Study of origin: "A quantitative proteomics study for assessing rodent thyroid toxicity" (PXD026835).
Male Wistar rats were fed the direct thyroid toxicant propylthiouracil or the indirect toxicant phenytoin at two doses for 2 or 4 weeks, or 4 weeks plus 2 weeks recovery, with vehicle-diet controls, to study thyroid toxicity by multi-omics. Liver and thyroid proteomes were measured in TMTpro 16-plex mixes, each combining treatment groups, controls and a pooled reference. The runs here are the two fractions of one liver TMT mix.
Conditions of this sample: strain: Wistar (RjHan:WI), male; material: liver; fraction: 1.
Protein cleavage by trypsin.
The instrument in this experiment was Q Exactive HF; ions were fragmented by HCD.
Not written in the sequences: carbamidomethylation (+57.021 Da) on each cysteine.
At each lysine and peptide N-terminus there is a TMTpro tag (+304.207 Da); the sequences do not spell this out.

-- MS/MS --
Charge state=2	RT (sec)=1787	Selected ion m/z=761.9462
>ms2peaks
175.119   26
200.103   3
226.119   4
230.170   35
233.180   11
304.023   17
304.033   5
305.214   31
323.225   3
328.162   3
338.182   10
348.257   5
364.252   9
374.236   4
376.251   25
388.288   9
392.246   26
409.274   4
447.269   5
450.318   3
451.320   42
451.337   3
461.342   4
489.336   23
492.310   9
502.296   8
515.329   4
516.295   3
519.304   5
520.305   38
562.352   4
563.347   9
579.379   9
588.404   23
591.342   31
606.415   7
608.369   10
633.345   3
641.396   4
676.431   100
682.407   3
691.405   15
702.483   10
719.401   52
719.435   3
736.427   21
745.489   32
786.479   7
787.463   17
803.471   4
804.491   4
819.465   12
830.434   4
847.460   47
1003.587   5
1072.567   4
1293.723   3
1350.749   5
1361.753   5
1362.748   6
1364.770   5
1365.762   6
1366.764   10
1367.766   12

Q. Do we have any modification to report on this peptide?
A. No modifications to list.

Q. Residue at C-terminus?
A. K = lysine.

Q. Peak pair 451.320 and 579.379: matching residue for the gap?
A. The gap comes to 128.059. The residue that fits is glutamine (Q), residue mass 128.059.

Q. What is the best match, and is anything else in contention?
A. SQAQQPQK
Probability correct: 99%

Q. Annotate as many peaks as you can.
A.
- 200.103: internal-QA
- 226.119: internal-QP
- 305.214: intact tag
- 328.162: internal-QAQ
- 364.252: a1
- 392.246: b1
- 451.320: y1
- 492.310: a2
- 502.296: y6++
- 520.305: b2
- 562.352: y2-NH3
- 563.347: a3
- 579.379: y2
- 591.342: b3
- 676.431: y3
- 691.405: a4
- 719.401: b4
- 786.479: y4-H2O
- 787.463: y4-NH3
- 804.491: y4
- 819.465: a5
- 830.434: b5-NH3
- 847.460: b5
- 1003.587: y6
- 1072.567: b7

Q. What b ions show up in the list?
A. b1, b2, b3, b4, b5 and b7.

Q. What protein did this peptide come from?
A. Protein LSM12 homolog (Lsm12, A6HJG9), residues 182 to 189.